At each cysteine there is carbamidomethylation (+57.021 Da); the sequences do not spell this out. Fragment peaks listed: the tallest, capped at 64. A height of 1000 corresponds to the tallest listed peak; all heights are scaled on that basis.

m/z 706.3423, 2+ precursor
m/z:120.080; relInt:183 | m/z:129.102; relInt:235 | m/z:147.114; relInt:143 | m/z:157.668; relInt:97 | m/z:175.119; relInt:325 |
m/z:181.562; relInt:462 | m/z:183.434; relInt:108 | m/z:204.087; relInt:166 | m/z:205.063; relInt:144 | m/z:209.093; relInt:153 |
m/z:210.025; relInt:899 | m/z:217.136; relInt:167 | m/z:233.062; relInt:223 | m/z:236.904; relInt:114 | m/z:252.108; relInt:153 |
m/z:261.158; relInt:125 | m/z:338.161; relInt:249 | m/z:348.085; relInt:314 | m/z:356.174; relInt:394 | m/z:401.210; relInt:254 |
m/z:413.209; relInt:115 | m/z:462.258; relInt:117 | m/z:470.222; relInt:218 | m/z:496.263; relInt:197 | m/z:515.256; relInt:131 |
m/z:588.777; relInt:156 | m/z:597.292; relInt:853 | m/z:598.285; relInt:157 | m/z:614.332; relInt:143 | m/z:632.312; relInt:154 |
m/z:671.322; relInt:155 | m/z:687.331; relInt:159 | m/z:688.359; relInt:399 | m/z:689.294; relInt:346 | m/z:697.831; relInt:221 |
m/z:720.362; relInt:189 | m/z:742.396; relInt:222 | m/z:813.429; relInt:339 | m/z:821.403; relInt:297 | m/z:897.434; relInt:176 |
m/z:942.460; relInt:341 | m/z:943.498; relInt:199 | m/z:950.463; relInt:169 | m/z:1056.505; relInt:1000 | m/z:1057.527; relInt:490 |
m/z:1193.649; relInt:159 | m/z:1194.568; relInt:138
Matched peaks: y1 = 175.119, y3 = 401.210, y4 = 515.256, y5 = 614.332, y6 = 742.396, y7 = 813.429, y8 = 942.460, y9 = 1056.505, y10++ = 597.292, b3 = 356.174, b4 = 470.222, b8 = 897.434, y10-NH3++ = 588.777, b3-H2O = 338.161, parent-NH3++ = 697.831, immonium F = 120.080
Interpretation: AFHNEAQVNPER (very high)
PTMs: none
Formula: C60H90N20O20
Calculated mass: 1410.6640 Da
Cleavages seen: 9 of 11
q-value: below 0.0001
Protein match: T-complex protein 1 subunit alpha (TCP1, P17987)
Taxon: Homo sapiens
Neutral mass: 1410.670 Da

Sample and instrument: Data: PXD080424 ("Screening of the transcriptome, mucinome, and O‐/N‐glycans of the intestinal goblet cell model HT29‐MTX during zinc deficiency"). The sample was obtained from Homo sapiens. The proteins had been digested by trypsin. Fragmentation was carried out by HCD, with Orbitrap Eclipse as the instrument.